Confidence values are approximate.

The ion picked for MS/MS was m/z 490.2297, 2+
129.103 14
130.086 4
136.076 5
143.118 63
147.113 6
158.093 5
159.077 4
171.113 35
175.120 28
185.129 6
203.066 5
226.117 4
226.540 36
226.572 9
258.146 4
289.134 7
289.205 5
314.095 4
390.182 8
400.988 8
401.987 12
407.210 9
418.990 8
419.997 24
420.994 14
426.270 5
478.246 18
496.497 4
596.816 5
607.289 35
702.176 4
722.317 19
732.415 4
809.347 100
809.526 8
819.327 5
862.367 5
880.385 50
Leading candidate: VASDEATMR
Match probability: 99%
Modifications: none; Elemental formula: C38H66N12O16S; Precursor mass error: +0.8 ppm; Explained intensity: 67%; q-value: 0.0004; Observed mass: 978.445 Da
What each peak is: a2+ at 143.118, y1-NH3+ at 158.093, internal-AS at 159.077, b2+ at 171.113, y1+ at 175.120, internal-SD at 203.066, b3+ at 258.146, y2-NH3+ at 289.134, y3-NH3+ at 390.182, y3+ at 407.210, y4+ at 478.246, y5+ at 607.289, y6+ at 722.317, y7+ at 809.347, y8-H2O+ at 862.367, y8+ at 880.385

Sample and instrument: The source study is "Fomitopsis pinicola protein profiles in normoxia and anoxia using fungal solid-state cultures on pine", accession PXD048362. The sample was taken from Fomitopsis pinicola. Proteins were cut into peptides with trypsin. Tandem mass spectra were obtained on Orbitrap Exploris 480.